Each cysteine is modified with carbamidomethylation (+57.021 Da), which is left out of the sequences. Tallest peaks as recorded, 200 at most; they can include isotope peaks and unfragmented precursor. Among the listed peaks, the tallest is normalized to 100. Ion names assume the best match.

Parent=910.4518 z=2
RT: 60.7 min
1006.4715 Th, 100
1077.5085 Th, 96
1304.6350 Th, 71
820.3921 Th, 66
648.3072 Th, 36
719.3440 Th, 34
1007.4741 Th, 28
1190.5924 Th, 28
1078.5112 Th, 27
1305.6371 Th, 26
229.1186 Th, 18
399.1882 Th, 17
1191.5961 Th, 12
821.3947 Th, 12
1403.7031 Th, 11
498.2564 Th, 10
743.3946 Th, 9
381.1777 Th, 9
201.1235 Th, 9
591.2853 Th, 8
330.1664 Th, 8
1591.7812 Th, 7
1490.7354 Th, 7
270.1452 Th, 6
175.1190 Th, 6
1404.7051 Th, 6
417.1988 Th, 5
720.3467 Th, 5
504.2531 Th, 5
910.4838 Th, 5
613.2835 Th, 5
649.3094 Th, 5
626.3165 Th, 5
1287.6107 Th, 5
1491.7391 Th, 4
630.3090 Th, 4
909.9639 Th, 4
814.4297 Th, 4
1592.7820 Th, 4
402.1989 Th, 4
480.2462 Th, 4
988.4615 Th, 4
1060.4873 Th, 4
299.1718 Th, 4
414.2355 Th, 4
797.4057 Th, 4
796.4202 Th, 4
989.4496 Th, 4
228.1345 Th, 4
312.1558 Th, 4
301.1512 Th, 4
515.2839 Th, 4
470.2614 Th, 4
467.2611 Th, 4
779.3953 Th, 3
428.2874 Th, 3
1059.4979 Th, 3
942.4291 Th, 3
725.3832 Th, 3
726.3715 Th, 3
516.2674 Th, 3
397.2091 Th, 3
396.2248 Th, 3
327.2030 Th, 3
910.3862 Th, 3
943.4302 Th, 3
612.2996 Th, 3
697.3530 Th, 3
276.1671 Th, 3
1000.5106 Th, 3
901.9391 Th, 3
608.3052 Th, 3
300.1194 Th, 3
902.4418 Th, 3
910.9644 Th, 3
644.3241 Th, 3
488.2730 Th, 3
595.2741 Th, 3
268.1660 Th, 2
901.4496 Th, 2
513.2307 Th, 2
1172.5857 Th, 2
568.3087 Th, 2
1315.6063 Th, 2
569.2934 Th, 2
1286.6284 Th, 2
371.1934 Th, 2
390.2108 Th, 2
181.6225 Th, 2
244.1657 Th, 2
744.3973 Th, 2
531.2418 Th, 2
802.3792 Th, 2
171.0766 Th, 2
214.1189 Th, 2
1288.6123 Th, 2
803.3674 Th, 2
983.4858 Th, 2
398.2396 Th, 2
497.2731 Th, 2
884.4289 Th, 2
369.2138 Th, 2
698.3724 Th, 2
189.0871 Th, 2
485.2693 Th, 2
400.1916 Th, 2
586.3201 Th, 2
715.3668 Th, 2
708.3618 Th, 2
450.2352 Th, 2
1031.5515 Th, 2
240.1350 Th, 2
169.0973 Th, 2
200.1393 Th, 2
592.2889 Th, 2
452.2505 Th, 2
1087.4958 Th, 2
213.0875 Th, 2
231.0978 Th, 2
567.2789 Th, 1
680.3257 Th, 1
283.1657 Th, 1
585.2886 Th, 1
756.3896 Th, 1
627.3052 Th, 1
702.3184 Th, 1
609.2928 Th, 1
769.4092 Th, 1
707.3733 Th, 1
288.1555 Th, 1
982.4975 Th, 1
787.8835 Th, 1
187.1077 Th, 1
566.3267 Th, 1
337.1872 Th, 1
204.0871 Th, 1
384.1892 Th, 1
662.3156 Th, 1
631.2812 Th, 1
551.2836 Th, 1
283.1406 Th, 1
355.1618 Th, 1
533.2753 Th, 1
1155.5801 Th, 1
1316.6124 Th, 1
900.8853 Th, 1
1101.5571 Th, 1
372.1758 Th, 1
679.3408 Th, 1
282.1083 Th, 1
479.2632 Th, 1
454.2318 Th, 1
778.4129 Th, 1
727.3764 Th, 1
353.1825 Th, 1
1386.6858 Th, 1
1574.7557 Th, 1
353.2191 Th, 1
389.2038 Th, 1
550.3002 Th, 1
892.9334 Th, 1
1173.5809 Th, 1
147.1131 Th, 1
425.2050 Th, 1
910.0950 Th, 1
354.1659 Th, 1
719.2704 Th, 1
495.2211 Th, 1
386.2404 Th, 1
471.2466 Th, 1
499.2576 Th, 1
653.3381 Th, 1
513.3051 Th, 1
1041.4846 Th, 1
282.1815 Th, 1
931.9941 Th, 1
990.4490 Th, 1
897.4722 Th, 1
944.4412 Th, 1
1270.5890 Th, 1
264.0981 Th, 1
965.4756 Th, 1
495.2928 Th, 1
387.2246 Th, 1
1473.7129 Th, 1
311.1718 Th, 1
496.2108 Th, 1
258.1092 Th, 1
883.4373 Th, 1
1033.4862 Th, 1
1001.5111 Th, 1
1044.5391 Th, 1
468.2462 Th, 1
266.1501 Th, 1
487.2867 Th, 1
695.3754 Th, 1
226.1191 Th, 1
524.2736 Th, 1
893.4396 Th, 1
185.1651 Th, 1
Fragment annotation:
internal SV-H2O	169.0973
internal TS-H2O	171.0766
y1	175.1190
internal SV	187.1077
internal TS	189.0871
internal NL-CO	200.1393
a2	201.1235
internal ET-H2O	213.0875
internal VN	214.1189
internal NL	228.1345
b2	229.1186
internal ET	231.0978
internal TSV-H2O	270.1452
y2	276.1671
internal SVN-H2O	283.1406
internal TSV	288.1555
internal NLA	299.1718
internal SVN	301.1512
b3-H2O	312.1558
internal VNL	327.2030
b3	330.1664
a4	389.2038
y3	390.2108
internal VNLA	398.2396
b4-H2O	399.1882
b4-H2O isotope	400.1916
internal TSVN	402.1989
internal SVNL	414.2355
b4	417.1988
a5	488.2730
y9-NH3++	495.2211
b5-H2O	498.2564
b5-H2O isotope	499.2576
y4	504.2531
b5	516.2674
y5	591.2853
y5 isotope	592.2889
b6-H2O	612.2996
b6-NH3	613.2835
b6	630.3090
y6-NH3	631.2812
y6	648.3072
y6 isotope	649.3094
y7-NH3	702.3184
y7	719.3440
y7 isotope	720.3467
b7-H2O	725.3832
b7-NH3	726.3715
b7-NH3 isotope	727.3764
b7	743.3946
b7 isotope	744.3973
y15-NH3++	787.8835
b8-H2O	796.4202
b8-NH3	797.4057
y8-H2O	802.3792
y8-NH3	803.3674
b8	814.4297
y8	820.3921
y8 isotope	821.3947
precursor-H2O++	901.4496
precursor-NH3++	901.9391
precursor-NH3++ isotope	902.4418
b9-H2O	982.4975
b9-NH3	983.4858
y9-H2O	988.4615
y9-NH3	989.4496
y9-NH3 isotope	990.4490
b9	1000.5106
b9 isotope	1001.5111
y9	1006.4715
y9 isotope	1007.4741
y10-H2O	1059.4979
y10-NH3	1060.4873
y10	1077.5085
y10 isotope	1078.5112
b10	1101.5571
b11-NH3	1155.5801
b11	1172.5857
b11 isotope	1173.5809
y11	1190.5924
y11 isotope	1191.5961
y12-H2O	1286.6284
y12-NH3	1287.6107
y12-NH3 isotope	1288.6123
y12	1304.6350
y12 isotope	1305.6371
y13-NH3	1386.6858
y13	1403.7031
y13 isotope	1404.7051
y14-NH3	1473.7129
y14	1490.7354
y14 isotope	1491.7391
y15-NH3	1574.7557
y15	1591.7812
y15 isotope	1592.7820
Peptide: VETSVNLAWTAGSNNTR
Posterior probability: 0.99
Also possible: nothing close
Mods: none; Monoisotopic mass: 1818.8860 Da; Explained intensity: 82%; Bonds covered: 15 of 16; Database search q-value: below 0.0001; From protein: Non-selective voltage-gated ion channel VDAC3 (Vdac3, A0A3L7IDB5); Protein positions: 202-218; Organism: Cricetulus griseus; Precursor neutral mass: 1818.889 Da; Order taken from the database: V1-E2

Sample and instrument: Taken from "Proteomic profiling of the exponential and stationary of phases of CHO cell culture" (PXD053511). Sample: Cricetulus griseus. Recorded for this sample: strain: CHO-K1GS (non-antibody producing); material: cell pellet; medium: CD FortiCHO with 4 mM L-glutamine; treatment: cycloheximide before harvest; dose: 100 µg/ml for 5 min; time: 96 h (exponential phase). Proteins were cut into peptides with trypsin. Instrument: Orbitrap Eclipse; fragmentation: HCD.